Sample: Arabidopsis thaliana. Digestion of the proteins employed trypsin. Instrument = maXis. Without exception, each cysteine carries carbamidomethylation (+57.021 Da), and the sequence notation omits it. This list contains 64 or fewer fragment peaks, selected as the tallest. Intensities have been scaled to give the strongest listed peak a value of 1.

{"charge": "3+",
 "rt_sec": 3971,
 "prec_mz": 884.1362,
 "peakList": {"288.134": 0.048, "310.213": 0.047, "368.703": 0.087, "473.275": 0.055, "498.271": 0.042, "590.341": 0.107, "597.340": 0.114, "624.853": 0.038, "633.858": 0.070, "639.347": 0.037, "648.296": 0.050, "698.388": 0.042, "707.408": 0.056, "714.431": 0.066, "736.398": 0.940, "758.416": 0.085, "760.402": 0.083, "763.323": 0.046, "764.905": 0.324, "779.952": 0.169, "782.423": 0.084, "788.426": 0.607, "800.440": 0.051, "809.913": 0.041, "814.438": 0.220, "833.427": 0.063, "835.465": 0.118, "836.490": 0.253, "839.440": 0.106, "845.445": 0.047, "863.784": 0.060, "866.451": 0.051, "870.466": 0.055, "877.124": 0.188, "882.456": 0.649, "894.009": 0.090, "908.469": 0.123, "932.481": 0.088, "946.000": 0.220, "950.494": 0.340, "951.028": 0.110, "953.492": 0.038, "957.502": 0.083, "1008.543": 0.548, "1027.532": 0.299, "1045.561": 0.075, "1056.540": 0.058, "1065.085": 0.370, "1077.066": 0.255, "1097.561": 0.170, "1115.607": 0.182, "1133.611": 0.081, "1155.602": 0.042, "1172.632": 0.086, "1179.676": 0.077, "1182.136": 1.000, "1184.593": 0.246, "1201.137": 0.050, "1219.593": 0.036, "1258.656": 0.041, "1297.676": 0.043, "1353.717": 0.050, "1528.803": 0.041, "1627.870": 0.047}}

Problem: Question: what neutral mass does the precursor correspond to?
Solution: 2649.387 Da, calculated as (m/z − 1.00728) × 3.

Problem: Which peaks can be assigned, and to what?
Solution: 639.347 is y5+ | 736.398 is y6+ +P | 368.703 is y6++ | 835.465 is y7+ +V | 950.494 is y8+ +D | 1097.561 is y9+ +F | 1184.593 is y10+ +S | 1297.676 is y11+ +L | 833.427 is y15++ | 946.000 is y17++ +PK | 1027.532 is y18++ +Y | 1077.066 is y19++ +V | 1133.611 is y20++ +I | 1182.136 is y21++ +P | 788.426 is y21+++ | 288.134 is b2+ +WT | 498.271 is b4+ +PI | 597.340 is b5+ +V | 760.402 is b6+ +Y | 1353.717 is b12+ | 908.469 is b16++ | 932.481 is y8-H2O+ | 839.440 is b7-H2O+ | 310.213 is int PIV | 473.275 is int PIVY

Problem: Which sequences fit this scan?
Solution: WTPIVYPKPDGVLSFDVPTSLYR - firm